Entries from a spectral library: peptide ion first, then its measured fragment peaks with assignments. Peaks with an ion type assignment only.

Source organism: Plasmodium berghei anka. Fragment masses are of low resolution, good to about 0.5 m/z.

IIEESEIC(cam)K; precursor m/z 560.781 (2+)
129.11	42 <y1-H2O>
147.16	15 <y1>
199.21	100 <a2>
227.16	24 <b2>
307.22	42 <y2>
328.13	9 <a3>
420.20	17 <y3>
636.27	22 <y5>
765.30	22 <y6>
876.36	20 <y7-H2O>
894.31	70 <y7>
895.29	20 <y7 13C>
1007.43	18 <y8>
Assignment confidence: confident

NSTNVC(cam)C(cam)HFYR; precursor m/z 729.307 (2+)
136.07	40 <imm Y>
175.16	36 <y1>
202.07	26 <b2>
275.18	25 <a3>
285.16	23 <b3-H2O>
338.21	25 <y2>
485.23	32 <y3>
622.31	26 <y4>
782.33	31 <y5>
942.36	100 <y6>
1041.42	34 <y7>
1155.40	50 <y8>
1256.50	29 <y9>
Assignment confidence: confident